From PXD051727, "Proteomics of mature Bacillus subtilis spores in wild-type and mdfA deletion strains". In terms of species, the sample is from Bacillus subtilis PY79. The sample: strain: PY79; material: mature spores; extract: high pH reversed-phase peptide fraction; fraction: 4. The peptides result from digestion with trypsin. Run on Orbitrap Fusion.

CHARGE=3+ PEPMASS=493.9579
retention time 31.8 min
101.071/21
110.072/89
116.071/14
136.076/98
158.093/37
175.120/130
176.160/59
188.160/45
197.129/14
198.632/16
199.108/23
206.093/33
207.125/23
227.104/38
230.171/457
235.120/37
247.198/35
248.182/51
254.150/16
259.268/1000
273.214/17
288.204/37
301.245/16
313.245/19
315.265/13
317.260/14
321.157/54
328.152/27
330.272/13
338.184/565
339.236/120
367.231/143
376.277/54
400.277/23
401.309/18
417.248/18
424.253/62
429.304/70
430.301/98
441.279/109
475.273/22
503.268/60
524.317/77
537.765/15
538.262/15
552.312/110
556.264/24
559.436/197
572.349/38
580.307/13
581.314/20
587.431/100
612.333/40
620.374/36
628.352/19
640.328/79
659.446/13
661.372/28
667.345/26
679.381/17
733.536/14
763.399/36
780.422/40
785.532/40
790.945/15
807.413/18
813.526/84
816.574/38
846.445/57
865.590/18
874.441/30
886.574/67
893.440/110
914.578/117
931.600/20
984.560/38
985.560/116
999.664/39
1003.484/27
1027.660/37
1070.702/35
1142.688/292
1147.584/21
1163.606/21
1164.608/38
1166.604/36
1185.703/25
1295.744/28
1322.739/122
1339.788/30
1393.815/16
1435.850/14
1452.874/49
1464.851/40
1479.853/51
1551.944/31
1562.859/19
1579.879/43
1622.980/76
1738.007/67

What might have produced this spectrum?
(tmt)-K(tmt)PETIN(deam)YR
Assignment confidence: secure, 99%

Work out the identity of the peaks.
y1	175.120
y2	338.184
y5	667.345
y7	893.440
b1	587.431
b3	813.526
b4	914.578
b5	1027.660
b6	1142.688
y1-NH3	158.093
y2-NH3	321.157
a1	559.436
a3	785.532
a5	999.664
PET internal	328.152
PETIN(deam) internal	556.264
Y immonium	136.076
cleaved tag	230.171

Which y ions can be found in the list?
y1, y2, y5 and y7.

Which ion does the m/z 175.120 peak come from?
The signal at m/z 175.120 is annotated y1: the last residue (R), charge 1+.